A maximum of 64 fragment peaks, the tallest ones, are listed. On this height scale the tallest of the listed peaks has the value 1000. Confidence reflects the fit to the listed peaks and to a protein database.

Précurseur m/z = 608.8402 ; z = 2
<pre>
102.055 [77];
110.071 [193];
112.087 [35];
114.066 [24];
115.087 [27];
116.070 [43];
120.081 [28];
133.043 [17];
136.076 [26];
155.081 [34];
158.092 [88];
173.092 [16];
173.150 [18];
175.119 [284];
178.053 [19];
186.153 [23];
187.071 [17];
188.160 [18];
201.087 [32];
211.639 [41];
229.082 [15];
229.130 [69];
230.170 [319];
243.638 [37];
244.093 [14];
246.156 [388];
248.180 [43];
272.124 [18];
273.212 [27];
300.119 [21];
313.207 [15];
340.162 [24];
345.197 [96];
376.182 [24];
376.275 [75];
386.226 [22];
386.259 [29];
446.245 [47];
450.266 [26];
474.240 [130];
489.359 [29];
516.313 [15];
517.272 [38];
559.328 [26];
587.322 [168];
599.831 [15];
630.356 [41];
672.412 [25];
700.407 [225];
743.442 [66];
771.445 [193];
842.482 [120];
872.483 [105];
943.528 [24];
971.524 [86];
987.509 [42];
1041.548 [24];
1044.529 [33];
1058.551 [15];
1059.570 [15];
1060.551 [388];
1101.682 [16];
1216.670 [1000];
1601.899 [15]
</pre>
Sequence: (tmt)-DELLAAEAR
Assignment confidence: near certain, 99%
Modified residues: a TMT 6/10/11-plex tag on the N-terminus; Mass error: -0.3 ppm; Backbone bonds with an ion: 8 of 8; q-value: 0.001; Protein: Staphylococcal nuclease domain-containing protein 1 (SND1, Q7KZF4); Taxon: Homo sapiens; Peptide ends: one end was not made by the enzyme; Order taken from the database: none
Matched peaks:
102.055,Imm-E
112.087,Imm-R-NH3
158.092,y1-NH3
173.092,internal AE-CO
175.119,y1
201.087,internal AE
229.130,y2-NH3
230.170,intact tag
246.156,y2
272.124,internal AAE
345.197,b1
446.245,a2
474.240,b2
517.272,y5
559.328,a3
587.322,b3
599.831,prec-H2O++
630.356,y6
672.412,a4
700.407,b4
743.442,y7
771.445,b5
842.482,b6
872.483,y8
943.528,a7
971.524,b7
1216.670,prec

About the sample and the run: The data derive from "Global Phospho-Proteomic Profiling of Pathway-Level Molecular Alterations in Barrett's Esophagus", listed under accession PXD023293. The sample derives from Homo sapiens. Proteolysis: trypsin. The instrument used was Q Exactive HF-X. Fragments with a clear isotope pattern were recalculated as singly charged ions.